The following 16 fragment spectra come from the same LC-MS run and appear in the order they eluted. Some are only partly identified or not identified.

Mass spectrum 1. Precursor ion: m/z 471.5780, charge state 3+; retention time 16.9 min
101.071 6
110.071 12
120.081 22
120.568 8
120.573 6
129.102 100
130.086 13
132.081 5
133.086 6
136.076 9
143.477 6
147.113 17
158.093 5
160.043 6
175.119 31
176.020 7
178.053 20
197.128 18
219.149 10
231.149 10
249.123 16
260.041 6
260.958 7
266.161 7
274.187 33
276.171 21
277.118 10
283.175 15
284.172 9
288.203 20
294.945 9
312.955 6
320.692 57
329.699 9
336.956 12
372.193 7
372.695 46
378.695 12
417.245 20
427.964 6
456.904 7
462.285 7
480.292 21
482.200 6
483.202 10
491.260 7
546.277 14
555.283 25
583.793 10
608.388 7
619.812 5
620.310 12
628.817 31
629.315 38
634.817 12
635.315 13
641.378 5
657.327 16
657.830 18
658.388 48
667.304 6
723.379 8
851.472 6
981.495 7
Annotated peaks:
m/z 147.113: y1
m/z 284.172: y2
m/z 480.292: y4
m/z 608.388: y5
m/z 851.472: y7
m/z 555.283: y9++
m/z 628.817: y10++
m/z 130.086: y1-NH3
m/z 266.161: y2-H2O
m/z 462.285: y4-H2O
m/z 546.277: y9-H2O++
m/z 619.812: y10-H2O++
m/z 620.310: y10-NH3++
m/z 129.102: a1
m/z 276.171: a2
m/z 110.071: immonium H
m/z 120.081: immonium F
m/z 629.315: y10++ 13C
Possible identities:
#1 [Carbamidomethyl]-VFEENEKPVHK - 25%
#2 VFE[Carbamidomethyl]ENEKPVHK - 5%
#3 VFEE[Carbamidomethyl]NEKPVHK - 5%
The peaks do not settle the modification site.
Neutral mass: 1411.712 Da

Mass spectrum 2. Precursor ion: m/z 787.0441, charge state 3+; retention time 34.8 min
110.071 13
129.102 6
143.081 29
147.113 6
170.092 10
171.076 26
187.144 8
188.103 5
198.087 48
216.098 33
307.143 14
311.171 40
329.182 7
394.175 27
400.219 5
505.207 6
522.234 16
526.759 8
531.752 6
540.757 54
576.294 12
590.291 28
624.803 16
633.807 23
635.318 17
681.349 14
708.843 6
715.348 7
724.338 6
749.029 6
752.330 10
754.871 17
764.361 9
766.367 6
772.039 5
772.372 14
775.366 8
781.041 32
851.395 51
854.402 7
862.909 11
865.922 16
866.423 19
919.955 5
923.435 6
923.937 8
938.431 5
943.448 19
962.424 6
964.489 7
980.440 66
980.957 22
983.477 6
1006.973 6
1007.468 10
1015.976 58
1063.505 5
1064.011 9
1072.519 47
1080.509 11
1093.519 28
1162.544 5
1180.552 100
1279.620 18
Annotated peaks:
m/z 147.113: y1
m/z 307.143: y2
m/z 394.175: y3
m/z 522.234: y4
m/z 635.318: y5
m/z 764.361: y6
m/z 851.395: y7
m/z 980.440: y8
m/z 1093.519: y9
m/z 1180.552: y10
m/z 1279.620: y11
m/z 708.843: y12++
m/z 865.922: y15++
m/z 923.435: y16++
m/z 1015.976: y18++
m/z 1072.519: y19++
m/z 715.348: y19+++
m/z 749.029: y20+++
m/z 216.098: b2
m/z 329.182: b3
m/z 400.219: b4
m/z 943.448: b9
m/z 1080.509: b10
m/z 540.757: b10++
m/z 590.291: b11++
m/z 633.807: b12++
m/z 754.871: b14++
m/z 862.909: b16++
m/z 983.477: b18++
m/z 129.102: y1-H2O
m/z 505.207: y4-NH3
m/z 962.424: y8-H2O
m/z 1006.973: y18-H2O++
m/z 1007.468: y18-NH3++
m/z 1063.505: y19-H2O++
m/z 1064.011: y19-NH3++
m/z 198.087: b2-H2O
m/z 311.171: b3-H2O
m/z 531.752: b10-H2O++
m/z 1162.544: b11-NH3
m/z 624.803: b12-H2O++
m/z 681.349: b13-H2O++
m/z 854.402: b16-NH3++
m/z 188.103: a2
m/z 781.041: parent-H2O+++
m/z 110.071: immonium H
m/z 866.423: y15++ 13C
m/z 923.937: y16++ 13C
Possible identities:
#1 [Carbamidomethyl]-GTIANDKGEHVSIESEIQSC[Carbamidomethyl]K - 65%
Neutral mass: 2358.110 Da

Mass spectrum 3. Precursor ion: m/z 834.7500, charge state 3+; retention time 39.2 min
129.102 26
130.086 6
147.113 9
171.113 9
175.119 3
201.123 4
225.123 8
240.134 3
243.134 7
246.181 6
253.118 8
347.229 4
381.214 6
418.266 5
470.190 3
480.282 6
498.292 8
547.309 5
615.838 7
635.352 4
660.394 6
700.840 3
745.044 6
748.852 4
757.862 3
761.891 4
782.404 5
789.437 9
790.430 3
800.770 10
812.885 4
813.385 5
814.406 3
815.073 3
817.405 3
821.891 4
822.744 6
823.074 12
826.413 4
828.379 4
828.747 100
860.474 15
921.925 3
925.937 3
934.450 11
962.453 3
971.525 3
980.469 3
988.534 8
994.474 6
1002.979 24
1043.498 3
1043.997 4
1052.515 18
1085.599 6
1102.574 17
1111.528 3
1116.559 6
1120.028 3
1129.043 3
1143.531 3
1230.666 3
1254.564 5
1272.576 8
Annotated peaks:
m/z 147.113: y1
m/z 246.181: y2
m/z 347.229: y3
m/z 418.266: y4
m/z 547.309: y5
m/z 660.394: y6
m/z 789.437: y7
m/z 860.474: y8
m/z 988.534: y9
m/z 1102.574: y10
m/z 1230.666: y11
m/z 615.838: y11++
m/z 761.891: y13++
m/z 826.413: y14++
m/z 934.450: y16++
m/z 1002.979: y17++
m/z 1052.515: y18++
m/z 1116.559: y19++
m/z 782.404: y20+++
m/z 498.292: b4
m/z 635.352: b5
m/z 980.469: b8
m/z 1143.531: b9
m/z 1272.576: b10
m/z 700.840: b11++
m/z 757.862: b12++
m/z 821.891: b13++
m/z 921.925: b15++
m/z 1129.043: b19++
m/z 129.102: y1-H2O
m/z 130.086: y1-NH3
m/z 201.123: y4-NH3++
m/z 817.405: y14-H2O++
m/z 925.937: y16-NH3++
m/z 994.474: y17-NH3++
m/z 1043.997: y18-NH3++
m/z 253.118: b2-H2O
m/z 381.214: b3-H2O
m/z 480.282: b4-H2O
m/z 962.453: b8-H2O
m/z 1254.564: b10-H2O
m/z 748.852: b12-H2O++
m/z 812.885: b13-H2O++
m/z 1120.028: b19-H2O++
m/z 243.134: a2
m/z 828.747: parent-H2O+++
m/z 813.385: b13-H2O++ 13C
Possible identities:
#1 [Acetyl]-DLKVHSEEYEKNQAEIEATVK - 70%
Neutral mass: 2501.228 Da

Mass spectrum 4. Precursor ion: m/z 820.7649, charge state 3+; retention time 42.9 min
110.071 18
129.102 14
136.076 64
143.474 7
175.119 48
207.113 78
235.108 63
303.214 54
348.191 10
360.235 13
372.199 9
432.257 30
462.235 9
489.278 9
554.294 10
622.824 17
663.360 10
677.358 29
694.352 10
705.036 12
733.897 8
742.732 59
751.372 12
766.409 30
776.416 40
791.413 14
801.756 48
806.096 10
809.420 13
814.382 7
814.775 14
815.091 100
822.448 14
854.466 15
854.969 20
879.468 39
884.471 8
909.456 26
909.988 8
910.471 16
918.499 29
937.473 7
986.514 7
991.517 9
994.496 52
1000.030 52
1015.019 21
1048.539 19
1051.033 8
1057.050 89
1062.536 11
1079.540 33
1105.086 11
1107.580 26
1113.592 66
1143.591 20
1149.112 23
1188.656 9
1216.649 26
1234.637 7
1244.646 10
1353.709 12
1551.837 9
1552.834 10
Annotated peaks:
m/z 175.119: y1
m/z 303.214: y2
m/z 432.257: y3
m/z 694.352: y5
m/z 879.468: y6
m/z 994.496: y7
m/z 1107.580: y8
m/z 554.294: y8++
m/z 1244.646: y9
m/z 622.824: y9++
m/z 1551.837: y12
m/z 776.416: y12++
m/z 854.466: y13++
m/z 918.499: y14++
m/z 1000.030: y15++
m/z 1057.050: y16++
m/z 705.036: y16+++
m/z 1113.592: y17++
m/z 742.732: y17+++
m/z 1149.112: y18++
m/z 766.409: y18+++
m/z 235.108: b2
m/z 348.191: b3
m/z 462.235: b4
m/z 909.456: b7
m/z 1216.649: b10
m/z 1353.709: b11
m/z 677.358: b11++
m/z 733.897: b12++
m/z 791.413: b13++
m/z 1015.019: b16++
m/z 1079.540: b17++
m/z 1143.591: b18++
m/z 909.988: y14-NH3++
m/z 991.517: y15-NH3++
m/z 1048.539: y16-NH3++
m/z 1105.086: y17-NH3++
m/z 207.113: a2
m/z 1188.656: a10
m/z 815.091: parent-NH3+++
m/z 110.071: immonium H
m/z 136.076: immonium Y
m/z 854.969: y13++ 13C
m/z 1552.834: y12 13C
Possible identities:
#1 YALNYQRPPLHIDK[Carbamidomethyl]FDEKR - 50%
#2 YALNYQRPPLHIDKFD[Carbamidomethyl]EKR - 15%
The peaks do not settle the modification site.
Neutral mass: 2459.273 Da

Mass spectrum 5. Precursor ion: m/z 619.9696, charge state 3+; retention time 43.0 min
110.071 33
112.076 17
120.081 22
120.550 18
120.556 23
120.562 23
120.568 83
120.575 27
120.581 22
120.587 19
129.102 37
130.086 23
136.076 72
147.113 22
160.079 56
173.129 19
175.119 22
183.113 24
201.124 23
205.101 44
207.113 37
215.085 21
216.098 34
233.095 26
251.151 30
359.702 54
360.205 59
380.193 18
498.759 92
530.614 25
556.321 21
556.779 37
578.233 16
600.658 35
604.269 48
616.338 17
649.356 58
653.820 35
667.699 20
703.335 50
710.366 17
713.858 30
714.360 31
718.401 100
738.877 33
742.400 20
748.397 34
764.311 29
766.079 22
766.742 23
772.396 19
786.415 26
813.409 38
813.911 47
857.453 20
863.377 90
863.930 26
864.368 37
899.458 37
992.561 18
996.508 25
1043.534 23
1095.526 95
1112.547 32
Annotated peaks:
m/z 147.113: y1
m/z 649.356: y5
m/z 786.415: y6
m/z 857.453: y7
m/z 1043.534: y8
m/z 1112.547: y9
m/z 556.779: y9++
m/z 713.858: y12++
m/z 813.409: y14++
m/z 863.930: y15++
m/z 233.095: b2
m/z 129.102: y1-H2O
m/z 130.086: y1-NH3
m/z 1095.526: y9-NH3
m/z 215.085: b2-H2O
m/z 205.101: a2
m/z 110.071: immonium H
m/z 136.076: immonium Y
m/z 714.360: y12++ 13C
m/z 813.911: y14++ 13C
Possible identities:
#1 MTAQSQVS[Dehydrated]WAHPEYIK - 90%
Formula: C84H124N22O24S
Monoisotopic mass: 1856.8880 Da
Precursor mass error: -0.5 ppm
Neutral mass: 1856.887 Da

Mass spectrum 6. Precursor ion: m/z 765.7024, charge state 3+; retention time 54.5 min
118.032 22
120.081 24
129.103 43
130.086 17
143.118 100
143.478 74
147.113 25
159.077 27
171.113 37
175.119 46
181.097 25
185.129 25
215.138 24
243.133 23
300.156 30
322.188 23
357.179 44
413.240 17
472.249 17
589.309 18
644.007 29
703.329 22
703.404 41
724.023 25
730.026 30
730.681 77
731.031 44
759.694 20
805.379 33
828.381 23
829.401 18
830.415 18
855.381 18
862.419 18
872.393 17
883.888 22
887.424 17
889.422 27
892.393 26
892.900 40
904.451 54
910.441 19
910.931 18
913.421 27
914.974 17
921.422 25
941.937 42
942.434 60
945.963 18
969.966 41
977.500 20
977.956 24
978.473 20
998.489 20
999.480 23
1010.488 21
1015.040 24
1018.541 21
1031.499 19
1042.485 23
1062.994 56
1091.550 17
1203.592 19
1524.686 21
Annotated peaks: nothing assigned
Possible identities: not identified
Neutral mass: 2294.085 Da

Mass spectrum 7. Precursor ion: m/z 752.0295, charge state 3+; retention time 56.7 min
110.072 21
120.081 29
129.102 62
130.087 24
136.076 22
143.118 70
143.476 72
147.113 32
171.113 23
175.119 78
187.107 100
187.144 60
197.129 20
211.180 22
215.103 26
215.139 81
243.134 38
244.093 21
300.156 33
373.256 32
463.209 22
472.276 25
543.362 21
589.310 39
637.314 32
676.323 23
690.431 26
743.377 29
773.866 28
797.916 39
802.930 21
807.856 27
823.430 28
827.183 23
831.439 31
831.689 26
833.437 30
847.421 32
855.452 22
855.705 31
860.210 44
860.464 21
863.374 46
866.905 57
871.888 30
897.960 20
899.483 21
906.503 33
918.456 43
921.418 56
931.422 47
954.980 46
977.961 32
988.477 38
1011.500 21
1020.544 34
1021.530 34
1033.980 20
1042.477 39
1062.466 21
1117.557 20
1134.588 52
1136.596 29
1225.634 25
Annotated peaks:
m/z 147.113: y1
m/z 807.856: y13++
m/z 871.888: y14++
m/z 921.418: y15++
m/z 977.961: y16++
m/z 1042.477: y17++
m/z 171.113: b2
m/z 300.156: b3
m/z 129.102: y1-H2O
m/z 130.087: y1-NH3
m/z 863.374: y14-NH3++
m/z 1033.980: y17-NH3++
m/z 143.118: a2
Possible identities:
#1 AVELVQMDEDKLM[Dioxidation]EAMIEK - 20%
#2 AVELVQMDEDKLMEAM[Dioxidation]IEK - 15%
#3 AVELVQM[Dioxidation]DEDKLMEAMIEK - 5%
The peaks do not settle the modification site.
Neutral mass: 2253.067 Da

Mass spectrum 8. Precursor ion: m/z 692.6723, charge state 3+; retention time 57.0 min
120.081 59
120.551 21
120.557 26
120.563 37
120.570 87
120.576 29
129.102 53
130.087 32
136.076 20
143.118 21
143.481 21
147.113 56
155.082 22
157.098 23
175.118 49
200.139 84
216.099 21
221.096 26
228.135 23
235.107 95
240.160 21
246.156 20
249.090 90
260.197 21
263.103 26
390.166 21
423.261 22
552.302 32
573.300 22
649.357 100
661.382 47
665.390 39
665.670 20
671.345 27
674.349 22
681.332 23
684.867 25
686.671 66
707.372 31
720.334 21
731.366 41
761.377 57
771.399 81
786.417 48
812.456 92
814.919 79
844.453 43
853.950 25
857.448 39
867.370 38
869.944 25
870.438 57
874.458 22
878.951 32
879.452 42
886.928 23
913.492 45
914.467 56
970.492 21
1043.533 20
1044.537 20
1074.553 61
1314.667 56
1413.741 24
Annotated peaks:
m/z 175.118: y1
m/z 1314.667: y10
m/z 1413.741: y11
m/z 707.372: y11++
m/z 771.399: y12++
m/z 814.919: y13++
m/z 878.951: y14++
m/z 914.467: y15++
m/z 249.090: b2
m/z 200.139: y3-NH3++
m/z 869.944: y14-H2O++
m/z 870.438: y14-NH3++
m/z 221.096: a2
m/z 671.345: parent-CH4SO+++
m/z 686.671: parent-H2O+++
m/z 390.166: int PEY
m/z 136.076: immonium Y
m/z 879.452: y14++ 13C
Possible identities:
#1 M[Oxidation]TAQSQVS[Formyl]WAHPEYIKR - 45%
#2 M[Oxidation]TAQSQVSWAHPEYIK[Formyl]R - 30%
The peaks do not settle the modification site.
Neutral mass: 2074.995 Da

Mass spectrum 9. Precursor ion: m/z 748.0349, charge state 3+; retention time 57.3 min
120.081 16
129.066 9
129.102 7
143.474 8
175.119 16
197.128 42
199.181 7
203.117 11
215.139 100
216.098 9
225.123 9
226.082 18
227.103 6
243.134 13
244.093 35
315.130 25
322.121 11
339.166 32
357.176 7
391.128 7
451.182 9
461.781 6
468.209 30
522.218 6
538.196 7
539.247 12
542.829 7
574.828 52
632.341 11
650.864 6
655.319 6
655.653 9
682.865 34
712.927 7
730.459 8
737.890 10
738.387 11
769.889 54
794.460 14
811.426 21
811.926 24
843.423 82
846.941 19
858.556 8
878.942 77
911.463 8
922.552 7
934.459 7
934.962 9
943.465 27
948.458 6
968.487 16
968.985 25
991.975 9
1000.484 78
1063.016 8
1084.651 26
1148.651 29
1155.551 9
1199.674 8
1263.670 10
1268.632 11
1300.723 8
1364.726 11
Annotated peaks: nothing assigned
Possible identities: no peptide assigned
Neutral mass: 2241.083 Da

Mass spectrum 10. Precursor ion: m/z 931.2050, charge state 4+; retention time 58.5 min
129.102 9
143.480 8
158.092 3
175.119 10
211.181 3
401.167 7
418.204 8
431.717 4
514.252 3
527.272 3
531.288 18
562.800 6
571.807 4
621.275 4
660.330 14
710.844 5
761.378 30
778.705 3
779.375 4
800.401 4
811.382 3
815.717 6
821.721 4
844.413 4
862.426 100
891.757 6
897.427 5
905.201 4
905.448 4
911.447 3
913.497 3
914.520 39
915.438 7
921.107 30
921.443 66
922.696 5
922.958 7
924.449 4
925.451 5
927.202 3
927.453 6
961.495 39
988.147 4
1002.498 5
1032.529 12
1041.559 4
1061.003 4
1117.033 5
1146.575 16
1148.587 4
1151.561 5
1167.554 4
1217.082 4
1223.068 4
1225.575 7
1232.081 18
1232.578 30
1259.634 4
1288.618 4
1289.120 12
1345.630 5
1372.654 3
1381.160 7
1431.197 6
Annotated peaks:
m/z 175.119: y1
m/z 418.204: y3
m/z 531.288: y4
m/z 660.330: y5
m/z 761.378: y6
m/z 862.426: y7
m/z 431.717: y7++
m/z 961.495: y8
m/z 1032.529: y9
m/z 1146.575: y10
m/z 1151.561: y20++
m/z 1217.082: y21++
m/z 401.167: b3
m/z 514.252: b4
m/z 913.497: b8
m/z 1041.559: b9
m/z 571.807: b10++
m/z 710.844: b12++
m/z 924.449: b16++
m/z 1002.498: b17++
m/z 1117.033: b19++
m/z 1167.554: b20++
m/z 778.705: b20+++
m/z 1232.081: b21++
m/z 821.721: b21+++
m/z 1288.618: b22++
m/z 1345.630: b23++
m/z 897.427: b23+++
m/z 1381.160: b24++
m/z 921.107: b24+++
m/z 158.092: y1-NH3
m/z 844.413: y7-H2O
m/z 562.800: b10-H2O++
m/z 915.438: b16-H2O++
m/z 1223.068: b21-H2O++
m/z 1372.654: b24-NH3++
m/z 921.443: b24+++ 13C
m/z 1232.578: b21++ 13C
m/z 1289.120: b22++ 13C
Possible identities:
#1 VD[Carbamidomethyl]ELKGTLQTM[Oxidation]MAENIRDNTELNAVTTELQDR - 25%
#2 VDE[Carbamidomethyl]LKGTLQTM[Oxidation]MAENIRDNTELNAVTTELQDR - 25%
#3 [Carbamidomethyl]-VDELKGTLQTM[Oxidation]MAENIRDNTELNAVTTELQDR - 15%
#4 [Carbamidomethyl]-VDELKGTLQTMM[Oxidation]AENIRDNTELNAVTTELQDR - 5%
The peaks do not settle the modification site.
Neutral mass: 3720.791 Da

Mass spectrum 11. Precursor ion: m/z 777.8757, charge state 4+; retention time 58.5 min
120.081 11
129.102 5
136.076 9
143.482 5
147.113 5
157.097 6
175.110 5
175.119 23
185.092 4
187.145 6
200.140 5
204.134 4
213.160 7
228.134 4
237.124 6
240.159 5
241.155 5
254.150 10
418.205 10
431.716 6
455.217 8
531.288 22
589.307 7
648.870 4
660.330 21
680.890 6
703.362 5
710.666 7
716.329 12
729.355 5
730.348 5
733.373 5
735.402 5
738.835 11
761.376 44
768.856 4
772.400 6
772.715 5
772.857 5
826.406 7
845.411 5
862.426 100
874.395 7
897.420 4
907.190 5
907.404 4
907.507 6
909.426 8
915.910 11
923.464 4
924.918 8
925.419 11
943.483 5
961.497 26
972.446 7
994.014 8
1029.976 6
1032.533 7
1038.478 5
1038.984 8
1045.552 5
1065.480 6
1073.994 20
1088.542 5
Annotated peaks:
m/z 175.119: y1
m/z 418.205: y3
m/z 531.288: y4
m/z 660.330: y5
m/z 761.376: y6
m/z 862.426: y7
m/z 431.716: y7++
m/z 961.497: y8
m/z 1032.533: y9
m/z 925.419: b16++
m/z 1038.984: b18++
m/z 943.483: y8-H2O
m/z 1029.976: b18-H2O++
m/z 200.140: int NI-CO
m/z 228.134: int NI
Possible identities:
#1 [Dimethyl]-GTLQTM[Oxidation]MAENIRDNTELNAVTTELQDR - 20%
#2 [Dimethyl]-GTLQTMM[Oxidation]AENIRDNTELNAVTTELQDR - 20%
The peaks do not settle the modification site.
Neutral mass: 3107.474 Da

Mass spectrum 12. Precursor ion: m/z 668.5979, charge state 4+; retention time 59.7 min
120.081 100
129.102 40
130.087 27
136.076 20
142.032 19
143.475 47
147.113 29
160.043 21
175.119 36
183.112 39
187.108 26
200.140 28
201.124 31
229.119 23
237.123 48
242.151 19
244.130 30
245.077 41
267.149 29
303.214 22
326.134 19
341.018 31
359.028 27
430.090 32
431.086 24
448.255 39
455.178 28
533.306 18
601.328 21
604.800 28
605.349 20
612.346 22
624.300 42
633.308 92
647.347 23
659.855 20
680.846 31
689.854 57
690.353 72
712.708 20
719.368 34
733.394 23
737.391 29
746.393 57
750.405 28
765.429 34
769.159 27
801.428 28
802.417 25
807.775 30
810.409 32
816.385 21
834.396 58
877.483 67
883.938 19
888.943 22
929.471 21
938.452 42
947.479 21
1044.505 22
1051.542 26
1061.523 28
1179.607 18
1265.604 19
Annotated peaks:
m/z 175.119: y1
m/z 303.214: y2
m/z 533.306: y4
m/z 719.368: y6
m/z 834.396: y7
m/z 947.479: y8
m/z 1061.523: y9
m/z 604.800: y10++
m/z 1265.604: y11
m/z 633.308: y11++
m/z 689.854: y12++
m/z 746.393: y13++
m/z 229.119: b2
m/z 816.385: y7-H2O
m/z 929.471: y8-H2O
m/z 1044.505: y9-NH3
m/z 624.300: y11-H2O++
m/z 680.846: y12-H2O++
m/z 737.391: y13-H2O++
m/z 326.134: b3-H2O
m/z 455.178: b4-H2O
m/z 810.409: b7-H2O
m/z 938.452: b8-H2O
m/z 1051.542: b9-H2O
m/z 201.124: a2
m/z 242.151: int QL
m/z 245.077: int DE
m/z 120.081: immonium F
m/z 690.353: y12++ 13C
Possible identities:
#1 EVDEINKQLQ[Ammonia-loss]LLGFNIDADTEKR - 55%
#2 EVDEIN[Ammonia-loss]KQLQLLGFNIDADTEKR - 10%
#3 EVDEINKQ[Ammonia-loss]LQLLGFNIDADTEKR - 5%
The peaks do not settle the modification site.
Neutral mass: 2670.362 Da

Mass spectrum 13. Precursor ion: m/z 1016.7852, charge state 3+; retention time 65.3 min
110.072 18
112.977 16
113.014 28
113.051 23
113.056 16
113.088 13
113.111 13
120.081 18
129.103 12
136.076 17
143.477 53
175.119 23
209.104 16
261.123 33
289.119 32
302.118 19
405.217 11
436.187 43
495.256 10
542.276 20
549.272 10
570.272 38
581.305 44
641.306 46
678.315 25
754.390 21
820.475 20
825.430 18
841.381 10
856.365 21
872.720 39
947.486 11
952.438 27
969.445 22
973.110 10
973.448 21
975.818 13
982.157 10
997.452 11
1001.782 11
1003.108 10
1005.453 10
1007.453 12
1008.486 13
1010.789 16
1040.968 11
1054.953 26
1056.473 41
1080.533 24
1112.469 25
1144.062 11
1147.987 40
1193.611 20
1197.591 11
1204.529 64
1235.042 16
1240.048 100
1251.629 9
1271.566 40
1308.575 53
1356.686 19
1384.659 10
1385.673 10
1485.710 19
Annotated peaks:
m/z 175.119: y1
m/z 581.305: y5
m/z 856.365: y7
m/z 969.445: y8
m/z 1056.473: y9
m/z 1271.566: y11
m/z 1384.659: y12
m/z 1112.469: y19++
m/z 1147.987: y20++
m/z 1204.529: y21++
m/z 1240.048: y22++
m/z 1308.575: y23++
m/z 973.110: y26+++
m/z 570.272: b5
m/z 641.306: b6
m/z 754.390: b7
m/z 825.430: b8
m/z 678.315: y6-H2O
m/z 302.118: b3-H2O
m/z 542.276: a5
m/z 1010.789: parent-H2O+++
m/z 209.104: int HA
m/z 110.072: immonium H
m/z 120.081: immonium F
m/z 136.076: immonium Y
m/z 973.448: y26+++ 13C
m/z 1385.673: y12 13C
Possible identities:
#1 MSTLHALADMFSSSYLSQSLC[Carbamidomethyl]DTFASR + a sodium ion in place of a proton (+21.982 Da) (site open) - 40%
Neutral mass: 3047.334 Da

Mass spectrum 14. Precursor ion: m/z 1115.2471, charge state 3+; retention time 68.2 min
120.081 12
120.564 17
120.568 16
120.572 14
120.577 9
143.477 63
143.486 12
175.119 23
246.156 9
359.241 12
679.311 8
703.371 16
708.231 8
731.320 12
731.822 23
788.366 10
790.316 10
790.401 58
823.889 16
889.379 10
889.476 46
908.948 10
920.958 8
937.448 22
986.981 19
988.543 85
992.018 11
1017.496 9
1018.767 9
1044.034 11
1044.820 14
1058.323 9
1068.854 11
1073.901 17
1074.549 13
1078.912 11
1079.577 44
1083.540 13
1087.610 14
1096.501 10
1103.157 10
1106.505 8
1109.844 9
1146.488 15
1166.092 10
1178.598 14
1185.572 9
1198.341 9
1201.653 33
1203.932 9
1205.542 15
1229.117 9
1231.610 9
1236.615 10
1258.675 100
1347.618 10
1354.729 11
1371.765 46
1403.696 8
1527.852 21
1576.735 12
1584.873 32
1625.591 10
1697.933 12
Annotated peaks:
m/z 175.119: y1
m/z 246.156: y2
m/z 359.241: y3
m/z 703.371: y6
m/z 790.401: y7
m/z 889.476: y8
m/z 988.543: y9
m/z 1087.610: y10
m/z 1201.653: y11
m/z 1258.675: y12
m/z 1371.765: y13
m/z 1527.852: y15
m/z 1584.873: y16
m/z 1697.933: y17
m/z 1205.542: b10
m/z 1347.618: b12
m/z 731.822: b13++
m/z 788.366: b14++
m/z 823.889: b15++
m/z 908.948: b17++
m/z 937.448: b18++
m/z 986.981: b19++
m/z 1178.598: b23++
m/z 1354.729: y13-NH3
m/z 120.081: immonium F
Possible identities:
#1 MK[Carbamidomethyl]PGC[Carbamidomethyl]EQFAVAADIALGGVLGNVVVSTQDIAR - 35%
#2 MKPGC[Carbamidomethyl]E[Carbamidomethyl]QFAVAADIALGGVLGNVVVSTQDIAR - 15%
#3 M[Carbamidomethyl]KPGC[Carbamidomethyl]EQFAVAADIALGGVLGNVVVSTQDIAR - 10%
The peaks do not settle the modification site.
Neutral mass: 3342.719 Da

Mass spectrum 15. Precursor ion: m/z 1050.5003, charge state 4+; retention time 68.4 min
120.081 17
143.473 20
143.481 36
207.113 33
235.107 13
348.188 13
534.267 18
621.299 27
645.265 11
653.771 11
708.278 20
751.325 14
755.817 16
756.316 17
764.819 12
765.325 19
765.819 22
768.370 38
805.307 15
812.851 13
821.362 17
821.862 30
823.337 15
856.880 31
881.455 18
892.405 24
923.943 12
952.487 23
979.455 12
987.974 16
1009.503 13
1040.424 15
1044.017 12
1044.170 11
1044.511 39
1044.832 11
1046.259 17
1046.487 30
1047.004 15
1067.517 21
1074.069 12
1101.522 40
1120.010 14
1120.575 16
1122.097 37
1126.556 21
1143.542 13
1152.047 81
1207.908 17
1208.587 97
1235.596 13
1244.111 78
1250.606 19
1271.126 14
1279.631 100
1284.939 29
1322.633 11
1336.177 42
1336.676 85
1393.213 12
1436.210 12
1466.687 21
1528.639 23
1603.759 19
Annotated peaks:
m/z 348.188: y3
m/z 534.267: y4
m/z 621.299: y5
m/z 768.370: y6
m/z 881.455: y7
m/z 952.487: y8
m/z 1067.517: y9
m/z 1466.687: y13
m/z 1603.759: y14
m/z 1044.017: y18++
m/z 1101.522: y19++
m/z 1152.047: y20++
m/z 1208.587: y21++
m/z 1244.111: y22++
m/z 1279.631: y23++
m/z 1336.177: y24++
m/z 1436.210: y26++
m/z 1207.908: y32+++
m/z 1250.606: y33+++
m/z 235.107: b2
m/z 1040.424: b9
m/z 1528.639: b13
m/z 1143.542: y20-NH3++
m/z 1235.596: y22-NH3++
m/z 1271.126: y23-NH3++
m/z 207.113: a2
m/z 1046.259: parent-NH3++++
m/z 120.081: immonium F
m/z 1336.676: y24++ 13C
Possible identities:
#1 SFNTQDEPVQC[Carbamidomethyl]SLIAALTDIQIEHGDQVDALFSWNSK and a sodium ion in place of a proton (+21.982 Da), position not fixed by the fragments - 90%
Neutral mass: 4197.972 Da

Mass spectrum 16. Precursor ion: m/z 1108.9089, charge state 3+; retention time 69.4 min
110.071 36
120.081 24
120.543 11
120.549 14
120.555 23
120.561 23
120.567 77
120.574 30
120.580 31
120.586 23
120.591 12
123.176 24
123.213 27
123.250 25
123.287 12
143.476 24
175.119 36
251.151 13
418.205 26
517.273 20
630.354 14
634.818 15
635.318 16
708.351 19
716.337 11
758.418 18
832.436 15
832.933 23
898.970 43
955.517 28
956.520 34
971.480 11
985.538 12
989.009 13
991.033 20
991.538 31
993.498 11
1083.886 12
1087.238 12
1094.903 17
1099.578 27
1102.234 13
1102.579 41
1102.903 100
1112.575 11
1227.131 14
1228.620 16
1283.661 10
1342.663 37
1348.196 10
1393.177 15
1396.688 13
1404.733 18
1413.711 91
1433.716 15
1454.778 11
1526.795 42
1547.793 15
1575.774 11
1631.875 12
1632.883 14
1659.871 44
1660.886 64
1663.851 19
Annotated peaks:
m/z 175.119: y1
m/z 418.205: y3
m/z 517.273: y4
m/z 630.354: y5
m/z 758.418: y6
m/z 985.538: y8
m/z 1099.578: y9
m/z 1228.620: y10
m/z 1342.663: y11
m/z 1413.711: y12
m/z 1526.795: y13
m/z 1663.851: y14
m/z 832.436: y14++
m/z 956.520: b17++
m/z 1348.196: b24++
m/z 1404.733: b25++
m/z 1575.774: b28++
m/z 1396.688: y12-NH3
m/z 1102.903: parent-H2O+++
m/z 110.071: immonium H
m/z 120.081: immonium F
m/z 832.933: y14++ 13C
Possible identities:
#1 M[Oxidation]GETVRPS[Formyl]SIVSFLLHIANENNLQIVQDR - 5%
#2 M[Oxidation]GETVRPSSIVS[Formyl]FLLHIANENNLQIVQDR - 5%
#3 M[Oxidation]GETVRPSS[Formyl]IVSFLLHIANENNLQIVQDR - 5%
#4 M[Oxidation]GET[Formyl]VRPSSIVSFLLHIANENNLQIVQDR - 5%
The peaks do not settle the modification site.
Neutral mass: 3323.705 Da

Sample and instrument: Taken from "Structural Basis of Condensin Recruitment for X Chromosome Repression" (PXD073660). Derived from Caenorhabditis elegans. Conditions of this sample: treatment: BS3 cross-linking; dose: 0.5 mM BS3; extract: in-gel trypsin digest of cross-linked bands. The peptides result from digestion with trypsin. Instrument = Orbitrap Ascend.